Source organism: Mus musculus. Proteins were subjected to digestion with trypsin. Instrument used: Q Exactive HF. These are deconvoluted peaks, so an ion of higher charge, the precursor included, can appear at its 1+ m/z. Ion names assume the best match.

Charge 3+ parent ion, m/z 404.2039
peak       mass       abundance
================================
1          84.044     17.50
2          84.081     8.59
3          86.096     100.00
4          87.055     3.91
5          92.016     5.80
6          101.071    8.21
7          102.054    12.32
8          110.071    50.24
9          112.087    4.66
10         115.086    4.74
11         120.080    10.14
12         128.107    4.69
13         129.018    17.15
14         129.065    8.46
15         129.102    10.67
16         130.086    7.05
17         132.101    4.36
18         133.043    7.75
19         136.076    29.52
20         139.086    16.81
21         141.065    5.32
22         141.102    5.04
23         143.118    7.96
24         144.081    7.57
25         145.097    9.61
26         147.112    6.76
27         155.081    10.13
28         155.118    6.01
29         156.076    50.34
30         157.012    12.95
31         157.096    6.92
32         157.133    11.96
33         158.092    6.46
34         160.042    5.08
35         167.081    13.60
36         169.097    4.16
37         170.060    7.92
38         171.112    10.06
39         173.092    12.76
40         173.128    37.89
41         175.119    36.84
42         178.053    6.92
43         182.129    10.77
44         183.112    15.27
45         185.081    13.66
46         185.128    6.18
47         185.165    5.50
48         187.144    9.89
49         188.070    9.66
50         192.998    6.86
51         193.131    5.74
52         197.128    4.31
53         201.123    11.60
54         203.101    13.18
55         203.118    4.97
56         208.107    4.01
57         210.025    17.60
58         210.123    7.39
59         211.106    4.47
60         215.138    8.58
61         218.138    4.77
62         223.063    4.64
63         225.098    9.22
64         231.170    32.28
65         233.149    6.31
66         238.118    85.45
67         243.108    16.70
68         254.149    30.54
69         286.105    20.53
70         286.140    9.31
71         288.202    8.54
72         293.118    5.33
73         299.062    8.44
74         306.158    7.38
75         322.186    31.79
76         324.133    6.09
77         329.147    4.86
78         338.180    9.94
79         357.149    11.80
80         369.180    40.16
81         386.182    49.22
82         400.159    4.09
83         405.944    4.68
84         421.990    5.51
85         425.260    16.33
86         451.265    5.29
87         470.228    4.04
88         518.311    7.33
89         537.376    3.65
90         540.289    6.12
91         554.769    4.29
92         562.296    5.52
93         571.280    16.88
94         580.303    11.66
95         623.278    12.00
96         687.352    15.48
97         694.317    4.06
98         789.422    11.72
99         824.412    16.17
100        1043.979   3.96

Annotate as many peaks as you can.
Imm-L/I at 86.10, Imm-H at 110.07, b4-H2O at 369.18, a2 at 173.13, y1 at 175.12, b3-H2O at 254.15, y3 at 425.26, y6 at 824.41, y5 at 687.35, b2-H2O at 183.11, b2 at 201.12, Imm-F at 120.08, internal VAD at 286.14, y2 at 288.20, y1-NH3 at 158.09, y4 at 540.29, Imm-R-NH3 at 112.09, internal DHF at 400.16, y7++ at 470.23

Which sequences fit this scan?
1. TVADHFDHIR (confidence 99%)